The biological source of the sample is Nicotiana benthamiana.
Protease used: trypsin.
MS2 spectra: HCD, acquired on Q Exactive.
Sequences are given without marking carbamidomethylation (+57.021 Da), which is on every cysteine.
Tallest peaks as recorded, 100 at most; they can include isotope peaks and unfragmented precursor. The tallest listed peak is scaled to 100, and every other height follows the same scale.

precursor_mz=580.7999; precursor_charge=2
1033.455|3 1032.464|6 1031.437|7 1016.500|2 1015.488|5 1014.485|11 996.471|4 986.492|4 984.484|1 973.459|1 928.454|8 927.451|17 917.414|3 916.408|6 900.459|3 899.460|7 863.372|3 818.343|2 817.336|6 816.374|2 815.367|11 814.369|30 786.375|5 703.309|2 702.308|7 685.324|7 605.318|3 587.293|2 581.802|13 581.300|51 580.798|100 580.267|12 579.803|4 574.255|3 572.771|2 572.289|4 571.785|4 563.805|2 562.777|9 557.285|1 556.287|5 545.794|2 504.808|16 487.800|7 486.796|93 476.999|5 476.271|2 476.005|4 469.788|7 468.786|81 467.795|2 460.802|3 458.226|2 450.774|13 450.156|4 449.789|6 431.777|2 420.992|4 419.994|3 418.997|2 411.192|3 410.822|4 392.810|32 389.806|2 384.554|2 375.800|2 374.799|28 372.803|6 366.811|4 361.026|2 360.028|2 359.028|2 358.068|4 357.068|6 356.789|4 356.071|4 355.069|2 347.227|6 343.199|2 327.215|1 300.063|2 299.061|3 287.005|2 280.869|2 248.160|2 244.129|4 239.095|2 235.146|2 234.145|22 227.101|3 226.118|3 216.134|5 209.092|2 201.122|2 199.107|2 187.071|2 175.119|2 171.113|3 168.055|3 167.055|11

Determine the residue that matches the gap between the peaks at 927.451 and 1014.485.
The difference is 87.034, which corresponds to serine (S), residue mass 87.032.

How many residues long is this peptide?
Its length is 10 residues.

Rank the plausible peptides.
AVRNDEELSK - 0.99

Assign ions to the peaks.
171.113 [b2] | 216.134 [y2-H2O] | 234.145 [y2] | 235.146 [y2 13C] | 327.215 [b3] | 347.227 [y3] | 476.271 [y4] | 556.287 [b5] | 572.289 [parent-NH3^2] | 580.798 [parent^2] | 581.300 [parent^2 13C] | 581.802 [parent^2 13C2] | 605.318 [y5] | 685.324 [b6] | 786.375 [a7] | 814.369 [b7] | 815.367 [b7 13C] | 816.374 [b7 13C2] | 899.460 [a8] | 900.459 [a8 13C] | 927.451 [b8] | 928.454 [b8 13C] | 973.459 [y8-NH3] | 986.492 [a9] | 996.471 [b9-H2O] | 1014.485 [b9] | 1015.488 [b9 13C]

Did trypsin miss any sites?
1; cleavage was missed after R3.

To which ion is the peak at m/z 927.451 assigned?
Peak at m/z 927.451, assigned b8: the first 8 residues (AVRNDEEL), charge 1+.

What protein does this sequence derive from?
Histone H2A (LOC104239411, A0A1U7XJW0, Nicotiana sylvestris), residues 100 to 109 (shared; other genes: 10).